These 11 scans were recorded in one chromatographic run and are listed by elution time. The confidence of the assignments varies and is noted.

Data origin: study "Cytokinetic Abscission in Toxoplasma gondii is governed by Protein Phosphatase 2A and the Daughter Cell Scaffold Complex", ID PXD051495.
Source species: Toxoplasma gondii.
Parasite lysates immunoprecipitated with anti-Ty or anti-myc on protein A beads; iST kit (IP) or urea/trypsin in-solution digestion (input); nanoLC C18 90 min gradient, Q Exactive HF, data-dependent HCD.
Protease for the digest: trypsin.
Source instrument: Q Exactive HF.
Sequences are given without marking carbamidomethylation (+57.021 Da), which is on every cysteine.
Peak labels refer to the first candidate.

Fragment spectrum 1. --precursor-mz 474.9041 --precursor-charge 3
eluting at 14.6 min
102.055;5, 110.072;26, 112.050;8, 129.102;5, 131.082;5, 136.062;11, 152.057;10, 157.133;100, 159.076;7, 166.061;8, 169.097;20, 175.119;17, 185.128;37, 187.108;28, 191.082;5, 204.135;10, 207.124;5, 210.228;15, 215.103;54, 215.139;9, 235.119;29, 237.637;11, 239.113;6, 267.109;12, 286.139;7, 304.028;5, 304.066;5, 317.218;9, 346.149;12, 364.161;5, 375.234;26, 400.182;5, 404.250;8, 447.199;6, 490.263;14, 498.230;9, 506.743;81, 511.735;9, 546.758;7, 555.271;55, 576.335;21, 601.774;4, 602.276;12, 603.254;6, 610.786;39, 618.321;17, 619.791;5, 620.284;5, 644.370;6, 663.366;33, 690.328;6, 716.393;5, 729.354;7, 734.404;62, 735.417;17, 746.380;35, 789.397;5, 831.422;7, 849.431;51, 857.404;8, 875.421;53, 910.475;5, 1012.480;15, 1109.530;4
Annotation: 175.12 [y1], 375.23 [y3], 490.26 [y4], 618.32 [y5], 746.38 [y6], 875.42 [y7], 1012.48 [y8], 506.74 [y8 2+], 1109.53 [y9], 555.27 [y9 2+], 619.79 [y10 2+], 185.13 [b2], 729.35 [y6-NH3], 857.40 [y7-H2O], 498.23 [y8-NH3 2+], 546.76 [y9-NH3 2+], 610.79 [y10-H2O 2+], 157.13 [a2], 207.12 [internal-PH-CO], 235.12 [internal-PH], 239.11 [internal-HE-CO], 267.11 [internal-HE], 346.15 [internal-EPH-H2O], 364.16 [internal-EPH], 102.06 [immonium E], 110.07 [immonium H]
Candidate: ALEPHEQQDSLR
Estimated confidence: high, 99%
PTMs: none | Molecular formula: C59H95N19O22 | Order not shown by the fragments: A1-L2, S10-L11

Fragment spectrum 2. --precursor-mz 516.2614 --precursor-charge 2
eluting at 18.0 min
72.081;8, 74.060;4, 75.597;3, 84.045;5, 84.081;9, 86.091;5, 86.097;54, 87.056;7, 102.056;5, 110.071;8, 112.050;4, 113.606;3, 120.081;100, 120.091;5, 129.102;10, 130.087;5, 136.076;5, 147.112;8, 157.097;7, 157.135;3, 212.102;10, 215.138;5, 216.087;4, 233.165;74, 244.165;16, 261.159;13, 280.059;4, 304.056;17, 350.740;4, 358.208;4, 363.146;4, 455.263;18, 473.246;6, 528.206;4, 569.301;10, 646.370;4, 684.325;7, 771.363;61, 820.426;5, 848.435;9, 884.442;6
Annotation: nothing assigned
Candidate: no peptide assigned

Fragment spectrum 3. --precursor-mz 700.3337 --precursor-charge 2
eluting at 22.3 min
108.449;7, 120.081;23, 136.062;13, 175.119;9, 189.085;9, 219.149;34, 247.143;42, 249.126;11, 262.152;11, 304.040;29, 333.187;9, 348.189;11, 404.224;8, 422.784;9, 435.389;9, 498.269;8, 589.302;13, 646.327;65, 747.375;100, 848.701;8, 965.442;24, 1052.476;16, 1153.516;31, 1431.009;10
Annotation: nothing assigned
Candidate: not identified

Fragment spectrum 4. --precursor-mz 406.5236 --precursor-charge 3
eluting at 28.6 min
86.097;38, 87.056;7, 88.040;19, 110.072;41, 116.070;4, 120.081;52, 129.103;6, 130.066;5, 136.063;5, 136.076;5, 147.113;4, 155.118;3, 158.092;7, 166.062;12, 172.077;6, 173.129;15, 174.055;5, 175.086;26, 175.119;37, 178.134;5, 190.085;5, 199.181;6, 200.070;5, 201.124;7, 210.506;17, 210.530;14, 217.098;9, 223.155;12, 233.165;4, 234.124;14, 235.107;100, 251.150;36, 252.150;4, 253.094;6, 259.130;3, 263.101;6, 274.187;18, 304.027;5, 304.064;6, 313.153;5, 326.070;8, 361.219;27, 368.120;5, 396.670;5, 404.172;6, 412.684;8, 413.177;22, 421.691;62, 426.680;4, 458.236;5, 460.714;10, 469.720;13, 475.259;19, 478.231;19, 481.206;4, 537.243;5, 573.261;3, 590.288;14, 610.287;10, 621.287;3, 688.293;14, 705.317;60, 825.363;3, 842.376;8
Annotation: 175.12 [y1], 274.19 [y2], 361.22 [y3], 475.26 [y4], 590.29 [y5], 705.32 [y6], 842.38 [y7], 421.69 [y7 2+], 478.23 [y8 2+], 263.10 [b2], 158.09 [y1-NH3], 458.24 [y4-NH3], 573.26 [y5-NH3], 688.29 [y6-NH3], 412.68 [y7-H2O 2+], 413.18 [y7-NH3 2+], 469.72 [y8-NH3 2+], 88.04 [a1], 235.11 [a2], 223.16 [internal-LH-CO], 251.15 [internal-LH], 253.09 [internal-HD], 368.12 [internal-HDD], 481.21 [internal-LHDD], 86.10 [immonium L/I], 87.06 [immonium N], 110.07 [immonium H], 120.08 [immonium F]
Candidate: DFLHDDNSVR
Estimated confidence: high, 99%
PTMs: none | Molecular formula: C51H76N16O19 | Order not shown by the fragments: D1-F2

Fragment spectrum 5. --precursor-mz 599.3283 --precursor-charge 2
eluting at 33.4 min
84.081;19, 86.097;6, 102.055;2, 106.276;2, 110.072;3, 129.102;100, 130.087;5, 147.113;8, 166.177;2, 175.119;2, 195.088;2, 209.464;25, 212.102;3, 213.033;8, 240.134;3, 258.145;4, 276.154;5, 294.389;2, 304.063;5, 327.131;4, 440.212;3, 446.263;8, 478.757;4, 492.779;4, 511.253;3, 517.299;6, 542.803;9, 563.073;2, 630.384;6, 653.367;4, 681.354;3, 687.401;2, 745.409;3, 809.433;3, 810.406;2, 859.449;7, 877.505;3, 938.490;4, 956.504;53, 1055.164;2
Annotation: nothing assigned
Candidate: unassigned

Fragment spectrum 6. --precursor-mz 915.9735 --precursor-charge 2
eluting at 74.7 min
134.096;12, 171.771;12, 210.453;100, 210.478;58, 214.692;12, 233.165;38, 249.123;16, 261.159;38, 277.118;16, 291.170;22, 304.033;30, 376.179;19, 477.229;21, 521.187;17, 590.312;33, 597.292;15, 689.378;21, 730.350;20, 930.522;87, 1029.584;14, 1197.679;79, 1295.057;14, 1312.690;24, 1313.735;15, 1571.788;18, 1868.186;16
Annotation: nothing assigned
Candidate: no peptide assigned

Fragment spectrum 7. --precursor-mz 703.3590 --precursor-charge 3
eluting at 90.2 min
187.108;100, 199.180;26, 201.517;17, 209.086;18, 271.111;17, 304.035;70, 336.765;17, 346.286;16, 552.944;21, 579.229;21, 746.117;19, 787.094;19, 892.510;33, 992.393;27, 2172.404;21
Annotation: 579.23 [y4], 187.11 [b2]
Candidate: SVVTDLFAGQLATIIECDR
Estimated confidence: low, 60%

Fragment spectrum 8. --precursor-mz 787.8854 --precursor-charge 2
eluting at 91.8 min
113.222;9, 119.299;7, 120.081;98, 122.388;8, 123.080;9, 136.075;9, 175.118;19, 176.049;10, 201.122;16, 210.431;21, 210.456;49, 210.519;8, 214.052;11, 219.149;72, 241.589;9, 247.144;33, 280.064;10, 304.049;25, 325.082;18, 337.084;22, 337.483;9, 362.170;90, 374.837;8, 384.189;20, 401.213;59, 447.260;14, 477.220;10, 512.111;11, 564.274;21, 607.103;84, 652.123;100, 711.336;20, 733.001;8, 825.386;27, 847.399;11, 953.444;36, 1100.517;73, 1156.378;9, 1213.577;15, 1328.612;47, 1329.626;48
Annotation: 175.12 [y1], 401.21 [y3], 564.27 [y4], 711.34 [y5], 825.39 [y6], 953.44 [y7], 477.22 [y7 2+], 1100.52 [y8], 1213.58 [y9], 1328.61 [y10], 247.14 [b2], 362.17 [b3], 384.19 [y3-NH3], 847.40 [b7-NH3], 219.15 [a2], 120.08 [immonium F], 136.08 [immonium Y], 1329.63 [y10 isotope]
Candidate: FVDIFQNFYPER
Estimated confidence: high, 99%
PTMs: none | Molecular formula: C76H103N17O20 | Order not shown by the fragments: F1-V2, P10-E11

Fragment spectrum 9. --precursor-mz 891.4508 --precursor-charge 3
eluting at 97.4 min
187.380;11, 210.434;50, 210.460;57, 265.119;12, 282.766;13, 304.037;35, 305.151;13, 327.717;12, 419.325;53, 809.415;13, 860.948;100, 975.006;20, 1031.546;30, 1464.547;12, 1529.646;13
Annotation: 809.42 [y7], 860.95 [y15 2+], 975.01 [y17 2+], 1031.55 [y18 2+], 265.12 [a2]
Candidate: YENGFILDPFVLRPSDSVADVYR
Estimated confidence: low, 60%

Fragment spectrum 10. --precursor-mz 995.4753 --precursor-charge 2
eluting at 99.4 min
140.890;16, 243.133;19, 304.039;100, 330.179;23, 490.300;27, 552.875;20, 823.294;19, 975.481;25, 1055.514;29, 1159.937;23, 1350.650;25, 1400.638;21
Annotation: 490.30 [y4], 975.48 [y9], 1400.64 [y12], 243.13 [b2]
Candidate: ELLSFYDFPGDDTPFVK
Estimated confidence: fairly high, 90%
PTMs: none | Molecular formula: C95H132N18O29 | Order not shown by the fragments: E1-L2, L3-F5, Y6-F8, P9-T13, P14-K17

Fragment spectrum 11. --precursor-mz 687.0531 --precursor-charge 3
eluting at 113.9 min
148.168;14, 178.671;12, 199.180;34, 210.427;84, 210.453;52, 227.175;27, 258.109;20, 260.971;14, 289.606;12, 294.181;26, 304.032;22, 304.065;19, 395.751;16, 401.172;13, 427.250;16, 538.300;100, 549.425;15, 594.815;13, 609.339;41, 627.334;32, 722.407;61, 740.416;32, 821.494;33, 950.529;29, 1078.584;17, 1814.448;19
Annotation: 294.18 [y2], 538.30 [y4], 609.34 [y5], 821.49 [y7], 950.53 [y8], 1078.58 [y9], 227.18 [b2], 740.42 [b7], 594.82 [y10-H2O 2+], 722.41 [b7-H2O], 199.18 [a2], 258.11 [internal-QE]
Candidate: ILLAEEAIQQEVIAPFFK
Estimated confidence: fairly high, 90%
PTMs: none | Molecular formula: C98H155N21O27 | Order not shown by the fragments: L3-A7, I8-Q9, V12-I13, P15-F16, F17-K18